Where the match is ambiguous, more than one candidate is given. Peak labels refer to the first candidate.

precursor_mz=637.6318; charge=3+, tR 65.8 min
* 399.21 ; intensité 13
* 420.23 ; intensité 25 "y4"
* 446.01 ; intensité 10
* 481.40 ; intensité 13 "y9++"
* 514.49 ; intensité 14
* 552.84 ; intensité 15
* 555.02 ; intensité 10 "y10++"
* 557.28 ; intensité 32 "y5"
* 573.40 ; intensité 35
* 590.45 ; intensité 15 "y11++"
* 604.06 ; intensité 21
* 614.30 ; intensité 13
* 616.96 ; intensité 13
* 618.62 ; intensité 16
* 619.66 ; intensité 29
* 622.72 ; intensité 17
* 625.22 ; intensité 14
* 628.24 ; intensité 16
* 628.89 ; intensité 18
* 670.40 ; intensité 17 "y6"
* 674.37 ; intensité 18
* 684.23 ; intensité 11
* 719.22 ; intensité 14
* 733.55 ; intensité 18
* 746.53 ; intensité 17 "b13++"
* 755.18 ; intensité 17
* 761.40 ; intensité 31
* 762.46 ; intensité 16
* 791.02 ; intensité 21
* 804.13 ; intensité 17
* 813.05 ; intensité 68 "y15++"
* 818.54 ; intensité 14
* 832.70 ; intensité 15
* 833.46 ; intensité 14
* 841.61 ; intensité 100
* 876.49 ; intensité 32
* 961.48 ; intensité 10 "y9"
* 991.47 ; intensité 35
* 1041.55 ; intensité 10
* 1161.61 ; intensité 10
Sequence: (cam)-TKTDNDAFGAYLHMGGR
Confidence: 0.35
Competing matches: TKTDND(cam)AFGAYLHMGGR (0.30); TK(cam)TDNDAFGAYLHMGGR (0.05); none of these (0.30)
Same sequence; the site is what is uncertain.
Measured neutral mass: 1909.874 Da

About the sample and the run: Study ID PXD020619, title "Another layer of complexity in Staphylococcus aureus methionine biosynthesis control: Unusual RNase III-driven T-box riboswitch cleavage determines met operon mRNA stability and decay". Sample origin: Staphylococcus aureus subsp. aureus str. Newman. Sample details: strain: Newman; material: cells; medium: chemically defined medium without methionine; treatment: methionine addition after methionine deprivation; dose: 10 mM methionine; time: 60 min after methionine addition; method: Orbitrap Elite, label-free. Proteins were cut into peptides with trypsin. Fragmentation | CID. MS2 resolution: low (0.5 m/z tolerance).